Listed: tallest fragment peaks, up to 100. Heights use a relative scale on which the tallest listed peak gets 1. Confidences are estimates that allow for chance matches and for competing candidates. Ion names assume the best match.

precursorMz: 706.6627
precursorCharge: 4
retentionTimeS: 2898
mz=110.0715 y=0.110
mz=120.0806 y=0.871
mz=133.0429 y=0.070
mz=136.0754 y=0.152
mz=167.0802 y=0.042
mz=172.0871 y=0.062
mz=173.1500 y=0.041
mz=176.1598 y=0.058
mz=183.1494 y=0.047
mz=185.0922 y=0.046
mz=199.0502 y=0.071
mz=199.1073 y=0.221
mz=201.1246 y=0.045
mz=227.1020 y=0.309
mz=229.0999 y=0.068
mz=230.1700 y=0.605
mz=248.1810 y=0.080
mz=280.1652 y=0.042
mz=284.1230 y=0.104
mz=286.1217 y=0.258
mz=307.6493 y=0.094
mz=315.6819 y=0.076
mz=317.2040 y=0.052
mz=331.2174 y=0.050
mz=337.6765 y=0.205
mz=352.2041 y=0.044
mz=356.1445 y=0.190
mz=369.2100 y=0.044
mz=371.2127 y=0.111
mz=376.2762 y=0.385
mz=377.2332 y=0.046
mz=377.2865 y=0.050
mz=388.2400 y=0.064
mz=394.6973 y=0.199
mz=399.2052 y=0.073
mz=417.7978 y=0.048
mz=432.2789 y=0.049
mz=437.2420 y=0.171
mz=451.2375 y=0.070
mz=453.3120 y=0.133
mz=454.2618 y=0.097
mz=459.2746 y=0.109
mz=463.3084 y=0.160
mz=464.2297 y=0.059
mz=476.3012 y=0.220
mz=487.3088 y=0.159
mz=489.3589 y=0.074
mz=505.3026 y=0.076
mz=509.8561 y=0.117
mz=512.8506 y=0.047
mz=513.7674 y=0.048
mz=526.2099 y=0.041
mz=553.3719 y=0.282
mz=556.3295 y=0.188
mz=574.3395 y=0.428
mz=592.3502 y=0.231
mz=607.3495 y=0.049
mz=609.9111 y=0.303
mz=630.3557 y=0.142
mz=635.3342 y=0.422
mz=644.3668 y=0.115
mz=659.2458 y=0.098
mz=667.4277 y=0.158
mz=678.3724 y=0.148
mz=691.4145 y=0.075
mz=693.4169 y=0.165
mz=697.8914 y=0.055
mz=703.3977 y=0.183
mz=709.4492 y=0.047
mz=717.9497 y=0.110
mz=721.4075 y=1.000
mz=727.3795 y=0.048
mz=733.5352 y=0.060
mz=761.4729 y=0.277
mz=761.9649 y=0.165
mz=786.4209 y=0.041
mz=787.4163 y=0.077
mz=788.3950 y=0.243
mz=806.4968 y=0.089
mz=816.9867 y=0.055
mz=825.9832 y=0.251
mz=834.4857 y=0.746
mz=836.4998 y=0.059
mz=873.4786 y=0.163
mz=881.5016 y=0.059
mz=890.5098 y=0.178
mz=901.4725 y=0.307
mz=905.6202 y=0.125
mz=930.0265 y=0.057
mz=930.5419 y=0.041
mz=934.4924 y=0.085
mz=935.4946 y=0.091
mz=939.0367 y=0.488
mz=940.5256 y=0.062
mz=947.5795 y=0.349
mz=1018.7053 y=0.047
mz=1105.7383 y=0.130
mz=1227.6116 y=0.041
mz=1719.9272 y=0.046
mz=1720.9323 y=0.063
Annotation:
120.0806 → F immonium
199.1073 → int(PE-CO)
201.1246 → int(LS)
227.1020 → int(PE)
230.1700 → tag ion
317.2040 → b1
356.1445 → int(PEE)
376.2762 → y1
388.2400 → b2
417.7978 → y3++
453.3120 → y4++
487.3088 → b3
509.8561 → y5++
553.3719 → y6++
556.3295 → b4-H2O
574.3395 → b4
609.9111 → y7++
667.4277 → y8++
693.4169 → a5
703.3977 → b5-H2O
717.9497 → y9++
721.4075 → b5
733.5352 → y2
761.4729 → y10++
806.4968 → a6
816.9867 → y11-H2O++
825.9832 → y11++
834.4857 → b6
881.5016 → y12-H2O++
890.5098 → y12++
905.6202 → y4
930.0265 → y13-H2O++
939.0367 → y13++
947.5795 → b7
1018.7053 → y5
1105.7383 → y6
Top hit: [+229.1629]-SAVSFLLPEESTDLSLATK[+229.1629]K[+229.1629], probability 99%
PTMs: a TMT 6/10/11-plex tag on the N-terminus, a TMT 6/10/11-plex tag on K19 and a TMT 6/10/11-plex tag on K20
Chemical formula: C119[13C]12H218N25[15N]3O39
Mass error: -1.2 ppm
Explained intensity: 58%
Cleavages seen: 19 of 19
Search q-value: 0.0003
Protein: Interphotoreceptor matrix proteoglycan 2 (IMPG2, Q9BZV3)

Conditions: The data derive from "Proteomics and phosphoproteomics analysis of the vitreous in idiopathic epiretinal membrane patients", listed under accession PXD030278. The sample analysed here came from Homo sapiens. Conditions of this sample: material: vitreous humor. Digestion protease: trypsin. MS2 spectra: HCD, acquired on Orbitrap Exploris 480.